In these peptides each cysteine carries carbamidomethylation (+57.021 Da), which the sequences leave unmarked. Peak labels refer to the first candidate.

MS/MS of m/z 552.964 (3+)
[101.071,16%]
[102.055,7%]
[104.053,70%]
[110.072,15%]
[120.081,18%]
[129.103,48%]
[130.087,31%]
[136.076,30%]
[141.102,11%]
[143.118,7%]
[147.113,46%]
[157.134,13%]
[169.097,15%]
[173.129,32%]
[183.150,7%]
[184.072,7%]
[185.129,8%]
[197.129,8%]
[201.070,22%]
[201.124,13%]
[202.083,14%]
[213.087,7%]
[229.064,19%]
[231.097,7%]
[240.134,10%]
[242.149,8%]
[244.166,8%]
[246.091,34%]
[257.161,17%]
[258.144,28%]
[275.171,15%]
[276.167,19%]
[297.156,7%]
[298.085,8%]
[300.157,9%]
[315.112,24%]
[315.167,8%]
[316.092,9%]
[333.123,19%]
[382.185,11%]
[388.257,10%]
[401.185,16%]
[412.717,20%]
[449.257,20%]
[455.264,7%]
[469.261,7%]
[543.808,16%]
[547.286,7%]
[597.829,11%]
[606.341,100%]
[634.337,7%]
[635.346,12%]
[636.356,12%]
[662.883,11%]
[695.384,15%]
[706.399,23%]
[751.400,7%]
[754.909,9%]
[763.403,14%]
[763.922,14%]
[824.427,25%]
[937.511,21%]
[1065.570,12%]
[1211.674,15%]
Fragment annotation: y1 147.113, y2 275.171, y3 388.257, y10 1211.674, y10²⁺ 606.341, y11²⁺ 662.883, y12²⁺ 706.399, b2 246.091, b3 333.123, y1-H2O 129.103, y1-NH3 130.087, y2-H2O 257.161, y2-NH3 258.144, y7-NH3²⁺ 449.257, y10-NH3²⁺ 597.829, y13-NH3²⁺ 754.909, b2-NH3 229.064, b3-H2O 315.112, p-NH3³⁺ 547.286, PA-CO internal 141.102, PA internal 169.097, SL-CO internal 173.129, NS-H2O internal 184.072, SL internal 201.124, NS internal 202.083, IQ internal 242.149, NSL-H2O internal 297.156, NSL internal 315.167, PAERIQ internal 695.384, imm(Q) 101.071, imm(E) 102.055, imm(M) 104.053
Match: MNSLPAERIQEIQK
Chance of being right: 0.90
Modified residues: none
Calculated monoisotopic mass: 1655.8665 Da
Explained intensity: 64%
Cleavages seen: 6 of 13
From protein: Glycylpeptide N-tetradecanoyltransferase 1 (NMT1, P30419)
Organism: Homo sapiens
Measured neutral mass: 1655.870 Da

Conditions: The analysed material came from Homo sapiens. The sample: method: Q Exactive, LC-MS/MS. Proteolysis: trypsin. The spectra were recorded with HCD fragmentation.